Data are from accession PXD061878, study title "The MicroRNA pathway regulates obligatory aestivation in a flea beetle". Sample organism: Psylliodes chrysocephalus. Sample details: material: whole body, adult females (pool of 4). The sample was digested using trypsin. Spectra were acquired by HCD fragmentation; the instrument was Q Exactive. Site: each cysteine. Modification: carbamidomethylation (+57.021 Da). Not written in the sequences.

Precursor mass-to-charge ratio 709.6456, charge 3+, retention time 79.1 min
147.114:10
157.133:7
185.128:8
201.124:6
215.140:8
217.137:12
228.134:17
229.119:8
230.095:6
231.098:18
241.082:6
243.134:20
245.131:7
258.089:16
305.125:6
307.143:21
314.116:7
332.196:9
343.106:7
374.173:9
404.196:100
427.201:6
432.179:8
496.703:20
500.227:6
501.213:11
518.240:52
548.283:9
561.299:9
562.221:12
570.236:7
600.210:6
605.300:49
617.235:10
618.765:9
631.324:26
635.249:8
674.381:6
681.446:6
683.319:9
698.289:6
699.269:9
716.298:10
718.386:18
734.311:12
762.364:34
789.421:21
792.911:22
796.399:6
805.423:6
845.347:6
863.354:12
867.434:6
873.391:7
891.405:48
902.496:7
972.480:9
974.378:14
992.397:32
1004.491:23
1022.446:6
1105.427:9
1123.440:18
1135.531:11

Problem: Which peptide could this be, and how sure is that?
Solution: QACSSTVEEMLEMLNPCK (confident, 99%)

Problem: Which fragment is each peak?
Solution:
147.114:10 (y1+)
157.133:7 (none)
185.128:8 (none)
201.124:6 (int. TV)
215.140:8 (int. LE-CO)
217.137:12 (int. ML-CO)
228.134:17 (int. LN)
229.119:8 (int. VE)
230.095:6 (int. PC-CO)
231.098:18 (none)
241.082:6 (none)
243.134:20 (int. LE)
245.131:7 (int. ML)
258.089:16 (int. PC)
305.125:6 (none)
307.143:21 (y2+)
314.116:7 (none)
332.196:9 (none)
343.106:7 (b3-NH3+)
374.173:9 (int. EML)
404.196:100 (y3+)
427.201:6 (none)
432.179:8 (none)
496.703:20 (none)
500.227:6 (y4-H2O+)
501.213:11 (y4-NH3+)
518.240:52 (y4+)
548.283:9 (none)
561.299:9 (none)
562.221:12 (none)
570.236:7 (none)
600.210:6 (none)
605.300:49 (none)
617.235:10 (b6-H2O+)
618.765:9 (none)
631.324:26 (y5+)
635.249:8 (b6+)
674.381:6 (none)
681.446:6 (none)
683.319:9 (none)
698.289:6 (none)
699.269:9 (none)
716.298:10 (b7-H2O+)
718.386:18 (none)
734.311:12 (b7+)
762.364:34 (y6+)
789.421:21 (none)
792.911:22 (none)
796.399:6 (none)
805.423:6 (none)
845.347:6 (b8-H2O+)
863.354:12 (b8+)
867.434:6 (none)
873.391:7 (y7-H2O+)
891.405:48 (y7+)
902.496:7 (none)
972.480:9 (none)
974.378:14 (none)
992.397:32 (b9+)
1004.491:23 (y8+)
1022.446:6 (none)
1105.427:9 (b10-H2O+)
1123.440:18 (b10+)
1135.531:11 (y9+)

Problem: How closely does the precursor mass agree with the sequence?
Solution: The error is -0.1 ppm relative to the theoretical m/z of 709.6457.